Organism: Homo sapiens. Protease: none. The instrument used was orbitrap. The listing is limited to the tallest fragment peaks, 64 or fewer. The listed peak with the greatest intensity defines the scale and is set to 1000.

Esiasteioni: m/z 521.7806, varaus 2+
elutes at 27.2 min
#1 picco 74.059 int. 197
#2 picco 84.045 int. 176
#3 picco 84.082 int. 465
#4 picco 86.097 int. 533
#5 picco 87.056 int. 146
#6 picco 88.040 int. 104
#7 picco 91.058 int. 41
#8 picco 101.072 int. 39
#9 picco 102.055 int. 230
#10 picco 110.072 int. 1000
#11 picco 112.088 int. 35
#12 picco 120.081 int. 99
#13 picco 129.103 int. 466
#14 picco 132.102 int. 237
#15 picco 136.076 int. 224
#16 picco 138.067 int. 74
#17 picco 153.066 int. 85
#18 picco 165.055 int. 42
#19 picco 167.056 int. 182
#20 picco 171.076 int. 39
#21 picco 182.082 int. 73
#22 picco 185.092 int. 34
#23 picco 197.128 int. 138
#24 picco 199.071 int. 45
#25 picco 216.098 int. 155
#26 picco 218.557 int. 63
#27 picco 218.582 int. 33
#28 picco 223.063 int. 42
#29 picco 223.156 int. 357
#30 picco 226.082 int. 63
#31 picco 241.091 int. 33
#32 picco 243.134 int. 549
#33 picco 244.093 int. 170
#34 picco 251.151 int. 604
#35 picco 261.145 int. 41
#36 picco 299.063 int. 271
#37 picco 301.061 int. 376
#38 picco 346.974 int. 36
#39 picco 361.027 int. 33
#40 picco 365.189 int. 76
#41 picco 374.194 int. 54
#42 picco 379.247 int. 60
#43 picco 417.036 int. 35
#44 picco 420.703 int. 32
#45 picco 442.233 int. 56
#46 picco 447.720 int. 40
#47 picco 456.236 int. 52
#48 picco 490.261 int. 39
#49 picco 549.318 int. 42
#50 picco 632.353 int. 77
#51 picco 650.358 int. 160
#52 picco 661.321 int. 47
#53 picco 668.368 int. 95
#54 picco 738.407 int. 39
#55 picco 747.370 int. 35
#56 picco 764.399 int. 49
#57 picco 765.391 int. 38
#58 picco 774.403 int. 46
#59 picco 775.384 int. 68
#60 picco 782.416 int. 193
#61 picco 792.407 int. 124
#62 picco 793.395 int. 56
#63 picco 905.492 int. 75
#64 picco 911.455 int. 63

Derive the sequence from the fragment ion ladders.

For precursor m/z 521.7806 and charge 2+: neutral mass 1041.547 Da.

We read the y series from the C-terminus, starting from water plus a proton (19.018):
y1 132.102: +113.084 = L/I
y2 261.145: +129.043 = E
y(n) 792.407: +531.262 = residues not identified by this step
y(n) 905.492: +113.085 = L/I
Difference between MH+ and the last y ion: 137.06 = H

Reading the b ions from the N-terminus, with a proton (1.007) as the start:
b2 251.151: +250.144 = perhaps H + L/I (order unknown)
b3 379.247: +128.096 = K
b(n) 668.368: +289.121 = residues not identified by this step
b(n) 782.416: +114.048 = N
b(n) 911.455: +129.039 = E
End of the b ladder to MH+ - H2O: 113.09 = L/I

Sequence with mass gaps: HLK<gap 289.121>NEL. L = Leu or Ile.

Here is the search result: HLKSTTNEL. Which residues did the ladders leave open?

STT weighs 289.127, for the gap of 289.121.
The peptide's calculated mass is 1041.545 Da.

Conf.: confident, 99%
Annotation: {"74.059": "T immonium", "84.045": "E-H2O immonium", "84.082": "K-NH3 immonium", "86.097": "L/I immonium", "87.056": "N immonium", "102.055": "E immonium", "110.072": "H immonium", "132.102": "y(1)", "216.098": "int(TN)", "223.156": "a(2)", "226.082": "int(NE-H2O)", "243.134": "y(2)-H2O", "244.093": "int(NE)", "251.151": "b(2)", "261.145": "y(2)", "379.247": "b(3)", "447.720": "b(8)-NH3²⁺", "456.236": "b(8)²⁺", "549.318": "b(5)-H2O", "650.358": "b(6)-H2O", "668.368": "b(6)", "764.399": "b(7)-H2O", "765.391": "b(7)-NH3", "774.403": "y(7)-H2O", "775.384": "y(7)-NH3", "782.416": "b(7)", "792.407": "y(7)", "905.492": "y(8)", "911.455": "b(8)"}